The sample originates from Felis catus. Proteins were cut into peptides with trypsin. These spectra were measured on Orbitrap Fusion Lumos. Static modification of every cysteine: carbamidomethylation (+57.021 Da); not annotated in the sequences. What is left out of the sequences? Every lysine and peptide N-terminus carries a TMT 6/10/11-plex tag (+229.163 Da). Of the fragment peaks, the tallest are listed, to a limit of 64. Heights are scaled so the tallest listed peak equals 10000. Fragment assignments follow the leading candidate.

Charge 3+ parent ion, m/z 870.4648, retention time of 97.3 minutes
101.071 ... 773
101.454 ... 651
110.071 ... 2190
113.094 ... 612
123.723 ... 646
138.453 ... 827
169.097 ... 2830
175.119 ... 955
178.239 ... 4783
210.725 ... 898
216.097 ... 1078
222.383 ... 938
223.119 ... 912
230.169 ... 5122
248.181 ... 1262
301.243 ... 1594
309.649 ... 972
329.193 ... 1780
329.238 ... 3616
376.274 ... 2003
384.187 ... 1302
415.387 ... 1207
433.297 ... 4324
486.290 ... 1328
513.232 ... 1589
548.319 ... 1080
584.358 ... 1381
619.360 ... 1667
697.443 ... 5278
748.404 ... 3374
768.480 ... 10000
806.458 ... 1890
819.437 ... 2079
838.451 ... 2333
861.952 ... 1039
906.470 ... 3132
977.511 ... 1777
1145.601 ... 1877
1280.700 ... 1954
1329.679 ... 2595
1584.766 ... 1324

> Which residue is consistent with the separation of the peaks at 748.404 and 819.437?
Measured gap 71.033 versus residue mass 71.037: a match to alanine (A).

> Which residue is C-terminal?
K, that is, lysine.

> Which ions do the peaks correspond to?
- 376.27: y1
- 433.30: y2
- 548.32: y3
- 619.36: y4
- 748.40: y5
- 819.44: y6
- 906.47: y7
- 977.51: y8
- 1145.60: y10
- 1329.68: y12
- 329.24: b1
- 584.36: b4
- 697.44: b5
- 768.48: b6
- 1280.70: b11
- 301.24: a1
- 169.10: internal AP
- 216.10: internal SQ
- 384.19: internal PASQ
- 513.23: internal PASQE
- 101.07: imm. Q
- 230.17: cleaved tag

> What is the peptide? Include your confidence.
VPSALAPASQEPSPAASAEADGK
Estimated probability: 0.99

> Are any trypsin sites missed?
Count: 0.

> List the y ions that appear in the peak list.
y1, y2, y3, y4, y5, y6, y7, y8, y10 and y12.

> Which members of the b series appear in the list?
b1, b4, b5, b6 and b11.